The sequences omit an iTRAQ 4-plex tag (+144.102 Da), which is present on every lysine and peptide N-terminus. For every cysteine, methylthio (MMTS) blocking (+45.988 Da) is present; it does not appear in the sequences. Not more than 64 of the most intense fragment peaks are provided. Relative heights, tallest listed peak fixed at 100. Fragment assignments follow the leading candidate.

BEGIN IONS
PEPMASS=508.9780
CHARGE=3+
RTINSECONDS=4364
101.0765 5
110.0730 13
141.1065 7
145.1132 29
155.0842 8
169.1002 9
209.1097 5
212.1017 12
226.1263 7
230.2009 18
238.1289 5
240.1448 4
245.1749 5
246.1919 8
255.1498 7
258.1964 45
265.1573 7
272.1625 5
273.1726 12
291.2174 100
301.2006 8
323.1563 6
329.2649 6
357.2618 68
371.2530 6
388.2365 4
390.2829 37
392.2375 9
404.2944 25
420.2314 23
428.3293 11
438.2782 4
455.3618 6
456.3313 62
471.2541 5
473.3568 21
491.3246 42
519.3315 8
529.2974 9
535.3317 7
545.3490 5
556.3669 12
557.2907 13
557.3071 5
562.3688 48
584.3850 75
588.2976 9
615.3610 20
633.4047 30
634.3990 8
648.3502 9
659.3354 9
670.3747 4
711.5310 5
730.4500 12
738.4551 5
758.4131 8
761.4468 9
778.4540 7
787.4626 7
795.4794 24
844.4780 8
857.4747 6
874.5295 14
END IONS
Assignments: 291.2174 (y1), 390.2829 (y2), 491.3246 (y3), 562.3688 (y4), 633.4047 (y5), 730.4500 (y6), 258.1964 (b1), 357.2618 (b2), 456.3313 (b3), 584.3850 (b4), 738.4551 (b6), 795.4794 (b7), 545.3490 (y4-NH3), 273.1726 (y4-NH3 2+), 778.4540 (b7-NH3), 874.5295 (b8-H2O), 230.2009 (a1), 329.2649 (a2), 428.3293 (a3), 212.1017 (int PGG), 272.1625 (int ATV)
Top hit: LVVQPGGPAATVK
Certainty: firm
Error: -10.3 ppm
Share of listed intensity explained: 62%

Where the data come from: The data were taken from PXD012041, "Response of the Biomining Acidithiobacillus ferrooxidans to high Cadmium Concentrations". Organism of origin: Acidithiobacillus ferrooxidans ATCC 53993. The sample: strain: ATCC 53993; material: cells; itraq mix: control (114), adapted to 100 mM CdSO4 (115), 60 min shock in 75 mM CdSO4 (116). The digesting enzyme was trypsin. Data acquired on TripleTOF 5600.